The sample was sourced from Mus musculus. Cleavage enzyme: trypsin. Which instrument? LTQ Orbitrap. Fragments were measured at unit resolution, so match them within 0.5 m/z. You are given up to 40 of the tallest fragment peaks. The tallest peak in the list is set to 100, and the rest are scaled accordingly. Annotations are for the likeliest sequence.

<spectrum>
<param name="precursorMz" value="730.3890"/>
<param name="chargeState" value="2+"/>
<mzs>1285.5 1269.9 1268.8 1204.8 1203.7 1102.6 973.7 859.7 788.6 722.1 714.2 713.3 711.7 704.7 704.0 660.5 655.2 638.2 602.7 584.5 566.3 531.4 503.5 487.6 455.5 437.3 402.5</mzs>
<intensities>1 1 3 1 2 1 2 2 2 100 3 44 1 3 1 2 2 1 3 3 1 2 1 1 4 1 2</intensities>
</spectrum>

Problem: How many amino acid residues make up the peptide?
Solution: Residue count: 12.

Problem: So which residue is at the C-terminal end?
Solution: Arginine, i.e. R.

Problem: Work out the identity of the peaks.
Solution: 402.5: y3+, 531.4: y4+, 660.5: y5+, 973.7: y8+, 1203.7: y10+, 602.7: y10++, 584.5: b5-NH3+, 1268.8: b11-NH3+, 1204.8: y10+ M+1, 1269.9: b11-NH3+ M+1

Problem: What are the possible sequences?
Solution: [Carbamidomethyl]-QATENAKEEVKR (0.85)

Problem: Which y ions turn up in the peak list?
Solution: y3, y4, y5, y8 and y10.

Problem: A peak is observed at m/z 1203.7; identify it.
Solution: The ion y10+ gives the peak at m/z 1203.7; it corresponds to the last 10 residues (TENAKEEVKR), charge 1+.

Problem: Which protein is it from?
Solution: Elongation factor 1-gamma (Eef1g, Q9D8N0), residues 126 to 137.